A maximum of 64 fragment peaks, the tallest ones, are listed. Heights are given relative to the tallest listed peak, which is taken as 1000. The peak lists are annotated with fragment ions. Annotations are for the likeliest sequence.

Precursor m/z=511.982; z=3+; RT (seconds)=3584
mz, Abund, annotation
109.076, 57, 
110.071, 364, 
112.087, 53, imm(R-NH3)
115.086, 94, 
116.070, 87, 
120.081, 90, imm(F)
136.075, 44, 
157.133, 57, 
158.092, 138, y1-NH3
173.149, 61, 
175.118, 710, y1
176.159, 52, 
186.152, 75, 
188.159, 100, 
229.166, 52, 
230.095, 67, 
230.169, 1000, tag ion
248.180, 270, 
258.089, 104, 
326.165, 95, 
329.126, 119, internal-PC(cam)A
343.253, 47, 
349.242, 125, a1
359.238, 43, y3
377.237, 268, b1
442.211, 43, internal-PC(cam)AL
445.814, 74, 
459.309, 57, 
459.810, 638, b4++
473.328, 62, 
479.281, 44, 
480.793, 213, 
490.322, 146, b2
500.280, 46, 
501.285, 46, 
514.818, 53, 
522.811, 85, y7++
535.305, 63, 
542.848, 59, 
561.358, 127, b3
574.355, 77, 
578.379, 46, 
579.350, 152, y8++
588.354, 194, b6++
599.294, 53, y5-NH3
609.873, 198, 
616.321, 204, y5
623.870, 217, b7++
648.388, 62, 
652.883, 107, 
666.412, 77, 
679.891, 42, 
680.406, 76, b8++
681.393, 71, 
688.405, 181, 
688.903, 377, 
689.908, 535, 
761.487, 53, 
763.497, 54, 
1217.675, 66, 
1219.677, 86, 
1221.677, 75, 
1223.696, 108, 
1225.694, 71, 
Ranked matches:
1. (tmt)-FIAK(tmt)PC(cam)ALR (0.99)
Explained intensity: 49% | Source protein: Ceramide synthase 5 (Cers5, Q9D6K9) | Residues: 67-75 | Protein's organism: Mus musculus | Order taken from the database: P5-C6

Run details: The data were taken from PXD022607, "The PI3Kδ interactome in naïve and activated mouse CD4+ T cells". The sample is from Mus musculus. Sample conditions: material: CD4+ T cell blasts; extract: streptavidin affinity purification; mixed: p110δ-AviTag vs control pull-down, unstimulated vs TCR-stimulated. Enzyme used for proteolysis: trypsin. These are HCD spectra acquired on Q Exactive Plus.